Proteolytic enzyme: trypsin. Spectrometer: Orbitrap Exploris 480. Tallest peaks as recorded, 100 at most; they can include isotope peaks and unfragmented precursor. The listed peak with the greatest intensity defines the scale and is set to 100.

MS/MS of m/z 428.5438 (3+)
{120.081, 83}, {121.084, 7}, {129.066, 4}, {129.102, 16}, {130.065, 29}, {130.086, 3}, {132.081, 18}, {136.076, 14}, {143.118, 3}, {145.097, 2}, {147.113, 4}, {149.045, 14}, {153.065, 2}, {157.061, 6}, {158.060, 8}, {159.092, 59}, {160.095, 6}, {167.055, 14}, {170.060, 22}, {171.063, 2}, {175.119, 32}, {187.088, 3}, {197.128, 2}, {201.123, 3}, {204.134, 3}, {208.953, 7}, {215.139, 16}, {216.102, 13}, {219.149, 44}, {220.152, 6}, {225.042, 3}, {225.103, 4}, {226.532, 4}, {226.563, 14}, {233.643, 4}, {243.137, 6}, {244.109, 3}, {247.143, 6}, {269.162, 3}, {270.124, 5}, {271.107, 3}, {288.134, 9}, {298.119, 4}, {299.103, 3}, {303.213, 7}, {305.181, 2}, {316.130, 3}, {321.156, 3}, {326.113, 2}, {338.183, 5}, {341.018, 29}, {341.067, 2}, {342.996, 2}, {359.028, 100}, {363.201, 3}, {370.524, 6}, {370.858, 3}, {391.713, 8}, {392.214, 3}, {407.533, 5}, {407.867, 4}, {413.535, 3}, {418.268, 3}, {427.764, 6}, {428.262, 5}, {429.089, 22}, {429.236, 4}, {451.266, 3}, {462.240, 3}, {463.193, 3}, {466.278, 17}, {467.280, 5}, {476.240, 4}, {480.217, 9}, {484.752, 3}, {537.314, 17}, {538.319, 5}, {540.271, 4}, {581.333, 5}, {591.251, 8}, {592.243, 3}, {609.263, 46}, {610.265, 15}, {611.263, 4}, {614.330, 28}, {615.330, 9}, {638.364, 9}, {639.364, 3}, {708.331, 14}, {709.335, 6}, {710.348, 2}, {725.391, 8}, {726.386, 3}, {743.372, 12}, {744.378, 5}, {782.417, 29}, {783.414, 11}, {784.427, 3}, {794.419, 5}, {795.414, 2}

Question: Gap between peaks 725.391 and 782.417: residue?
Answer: The residue matching the gap of 57.026 is glycine (G), residue mass 57.021.

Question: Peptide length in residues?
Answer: Residue count: 10.

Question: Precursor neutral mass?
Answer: M = (m/z − 1.00728) × 3 = 1282.610 Da.

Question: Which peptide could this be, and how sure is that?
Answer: WEWGSTAYKR
Estimated confidence: 0.99

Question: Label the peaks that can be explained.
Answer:
ion	m/z
y1	175.119
y2	303.213
y3	466.278
y3^2	233.643
y4	537.314
y4^2	269.162
y5	638.364
y6	725.391
y6^2	363.201
y7	782.417
y7^2	391.713
y8^2	484.752
b2	316.130
y8-NH3^2	476.240
y9-H2O^2	540.271
b2-H2O	298.119
a2	288.134
imm(Y)	136.076
imm(W)	159.092
imm(W)+i	160.095
y7^2+i	392.214
y3+i	467.280
y4+i	538.319
y5+i	639.364
y7+i	783.414

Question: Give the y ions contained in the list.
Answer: y1, y2, y3, y4, y5, y6, y7 and y8.

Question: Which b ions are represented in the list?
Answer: b2.